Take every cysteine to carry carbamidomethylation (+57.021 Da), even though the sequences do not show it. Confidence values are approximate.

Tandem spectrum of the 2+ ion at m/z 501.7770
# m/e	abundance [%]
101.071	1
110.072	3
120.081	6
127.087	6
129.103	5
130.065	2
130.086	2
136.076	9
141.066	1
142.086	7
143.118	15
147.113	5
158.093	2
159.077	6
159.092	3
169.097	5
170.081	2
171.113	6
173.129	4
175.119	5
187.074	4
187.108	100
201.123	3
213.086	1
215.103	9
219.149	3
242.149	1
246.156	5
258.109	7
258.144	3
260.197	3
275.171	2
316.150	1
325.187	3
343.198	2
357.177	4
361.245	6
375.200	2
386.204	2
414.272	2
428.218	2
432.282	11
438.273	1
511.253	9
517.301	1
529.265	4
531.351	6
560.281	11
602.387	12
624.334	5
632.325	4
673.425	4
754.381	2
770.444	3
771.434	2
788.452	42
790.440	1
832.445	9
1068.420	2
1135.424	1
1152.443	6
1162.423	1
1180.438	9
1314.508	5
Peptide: AVSIDIEQK
How sure: 90%
PTMs: none
Chemical formula: C43H75N11O16
Precursor mass error: +0.1 ppm
Bonds covered: 6 of 8
Measured neutral mass: 1001.539 Da
Interpreted peaks:
101.071 → immonium Q
129.103 → y1-H2O+
130.086 → y1-NH3+
143.118 → a2+
147.113 → y1+
171.113 → b2+
258.144 → b3+
275.171 → y2+
386.204 → y3-H2O+
517.301 → y4+
632.325 → y5+
832.445 → y7+

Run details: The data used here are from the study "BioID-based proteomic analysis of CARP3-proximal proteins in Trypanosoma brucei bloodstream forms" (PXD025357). Sample organism: Trypanosoma brucei. Recorded for this sample: material: cells; time: bloodstream form. The enzyme used for digestion was trypsin. Instrument = Q Exactive. Processing: isotope clusters collapsed and converted to charge 1; other peaks left as measured.